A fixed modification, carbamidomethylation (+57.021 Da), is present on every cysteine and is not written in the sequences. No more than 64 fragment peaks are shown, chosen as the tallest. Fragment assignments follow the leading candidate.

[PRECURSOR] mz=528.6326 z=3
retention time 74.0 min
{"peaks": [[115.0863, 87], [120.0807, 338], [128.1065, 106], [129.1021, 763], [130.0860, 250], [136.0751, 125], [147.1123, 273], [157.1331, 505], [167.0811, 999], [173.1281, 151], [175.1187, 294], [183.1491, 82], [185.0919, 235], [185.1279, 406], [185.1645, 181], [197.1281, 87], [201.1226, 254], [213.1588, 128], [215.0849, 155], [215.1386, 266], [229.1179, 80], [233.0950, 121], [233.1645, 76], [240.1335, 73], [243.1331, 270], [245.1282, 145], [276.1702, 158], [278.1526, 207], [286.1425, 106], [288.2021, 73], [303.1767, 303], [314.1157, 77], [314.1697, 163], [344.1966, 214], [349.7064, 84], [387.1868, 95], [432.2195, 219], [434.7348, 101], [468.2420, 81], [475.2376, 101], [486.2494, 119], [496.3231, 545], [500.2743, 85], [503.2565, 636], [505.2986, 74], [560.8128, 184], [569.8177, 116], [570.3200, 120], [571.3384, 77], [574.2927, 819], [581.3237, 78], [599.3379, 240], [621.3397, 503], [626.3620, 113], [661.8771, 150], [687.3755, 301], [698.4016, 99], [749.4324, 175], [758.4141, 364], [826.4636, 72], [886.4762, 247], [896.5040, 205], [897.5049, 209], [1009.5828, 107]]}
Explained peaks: 574.2927 -> y6, 503.2565 -> y5, 758.4141 -> y8, 303.1767 -> y3, 687.3755 -> y7, 175.1187 -> y1, 201.1226 -> b2, 886.4762 -> y9, 599.3379 -> b6, 432.2195 -> y4, 897.5049 -> b9, 173.1281 -> a2, 486.2494 -> b5, 434.7348 -> y9-H2O++, 698.4016 -> b7, 387.1868 -> TGID internal, 468.2420 -> b5-H2O, 581.3237 -> b6-H2O, 240.1335 -> b3-H2O, 826.4636 -> b8
Possible identities:
  VTGIDLVQALAAEGAR [high]
PTMs: none
Elemental formula: C68H118N20O23
Error: +5.1 ppm
Intensity explained: 34%
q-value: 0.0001
Observed mass: 1582.876 Da
Residues the ladder does not order: V1-T2, G3-D5, G14-A15

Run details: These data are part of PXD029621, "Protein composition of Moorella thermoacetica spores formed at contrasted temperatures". The sample derives from Moorella thermoacetica ATCC 39073. Sample details: strain: ATCC 39073; material: spores; treatment: sporulation at 55 °C; medium: meat liver agar; extract: total spore protein extract. Proteins were cut into peptides with trypsin. Instrument: Exactive Plus (fragmentation by HCD).